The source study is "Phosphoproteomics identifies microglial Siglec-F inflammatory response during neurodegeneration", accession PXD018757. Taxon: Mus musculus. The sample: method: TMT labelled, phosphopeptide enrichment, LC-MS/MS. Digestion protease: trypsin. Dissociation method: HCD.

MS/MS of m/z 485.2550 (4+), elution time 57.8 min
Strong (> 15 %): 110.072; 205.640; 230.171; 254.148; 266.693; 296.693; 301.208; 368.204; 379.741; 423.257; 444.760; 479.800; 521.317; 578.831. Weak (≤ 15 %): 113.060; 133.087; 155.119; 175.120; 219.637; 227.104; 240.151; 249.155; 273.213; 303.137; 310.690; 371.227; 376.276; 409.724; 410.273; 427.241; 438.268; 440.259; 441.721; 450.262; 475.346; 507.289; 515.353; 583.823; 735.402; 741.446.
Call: [TMT6plex]-AHS[Phospho]LDM[Oxidation]LSPEK[TMT6plex]R
Est. probability: 99%
Formula: C74[13C]8H139N20[15N]2O27PS | Backbone bonds with an ion: 8 of 11 | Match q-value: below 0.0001 | Protein's organism: Mus musculus | Observed mass: 1936.991 Da | Stretches of unproven order: L4-M6, P9-E10
Annotation: [(110.072, "immonium H"), (175.120, "y1"), (219.637, "b2²⁺"), (227.104, "int. PE"), (230.171, "cleaved tag"), (254.148, "b3-H3PO4²⁺"), (266.693, "y2²⁺"), (273.213, "a1"), (301.208, "b1"), (303.137, "b3²⁺"), (310.690, "b4-H3PO4²⁺"), (368.204, "b5-H3PO4²⁺"), (371.227, "y4-NH3²⁺"), (379.741, "y4²⁺"), (410.273, "a2"), (423.257, "y5²⁺"), (438.268, "b2"), (441.721, "b6-H3PO4²⁺"), (479.800, "y6²⁺"), (507.289, "b3-H3PO4"), (515.353, "y2-NH3"), (735.402, "b5-H3PO4"), (741.446, "y4-NH3")]